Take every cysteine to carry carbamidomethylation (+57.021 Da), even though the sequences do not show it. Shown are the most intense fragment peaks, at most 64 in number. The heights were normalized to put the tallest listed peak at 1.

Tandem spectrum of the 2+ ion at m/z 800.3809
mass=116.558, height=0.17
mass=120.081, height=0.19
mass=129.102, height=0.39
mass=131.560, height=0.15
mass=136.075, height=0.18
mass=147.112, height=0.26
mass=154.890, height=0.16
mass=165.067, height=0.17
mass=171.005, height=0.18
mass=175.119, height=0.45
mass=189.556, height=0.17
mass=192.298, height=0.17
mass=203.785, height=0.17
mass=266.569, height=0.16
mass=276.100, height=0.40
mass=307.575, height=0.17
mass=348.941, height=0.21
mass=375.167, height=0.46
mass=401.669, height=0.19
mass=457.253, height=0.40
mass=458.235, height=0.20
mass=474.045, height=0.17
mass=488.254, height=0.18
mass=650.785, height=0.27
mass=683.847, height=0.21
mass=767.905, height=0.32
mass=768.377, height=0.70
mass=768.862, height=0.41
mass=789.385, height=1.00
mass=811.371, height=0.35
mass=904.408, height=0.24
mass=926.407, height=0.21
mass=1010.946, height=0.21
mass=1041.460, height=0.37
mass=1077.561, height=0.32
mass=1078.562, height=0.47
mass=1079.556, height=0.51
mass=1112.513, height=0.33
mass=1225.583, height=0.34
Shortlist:
1. M(ox)QVIAHDPYAPADR - almost certain
Calculated mass: 1598.7511 Da
Bonds covered: 8 of 13
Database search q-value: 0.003
From protein: D-3-phosphoglycerate dehydrogenase (AXG93_1333s1150, A0A176WQX5)
Species: Marchantia polymorpha
Stretches of unproven order: M1-Q2, P8-A10, P11-D13
Peak identities: y_1+ (175.119), y_4+ (458.235), y_7+ (789.385), y_8+ (904.408), y_9+ (1041.460), y_10+ (1112.513), y_11+ (1225.583), b_2+ (276.100), b_3+ (375.167), b_4+ (488.254), b_7+ (811.371), prec-CH4SO++ (768.377), Imm-Y (136.075)

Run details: Source organism: Marchantia polymorpha. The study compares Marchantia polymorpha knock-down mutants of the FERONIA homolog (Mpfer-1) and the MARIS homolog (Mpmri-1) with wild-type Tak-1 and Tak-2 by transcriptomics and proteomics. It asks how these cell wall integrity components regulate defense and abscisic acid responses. Conditions of this sample: run type: fraction series; material: thallus with rhizoids; pooled conditions: Tak-1, Tak-2, Mpfer-1, Mpmri-1; extract: strong cation exchange fractionation; fraction: SCX fraction 6. Proteins were cut into peptides with trypsin. Mass spectrometer: Q Exactive Plus. Fragmentation method: HCD.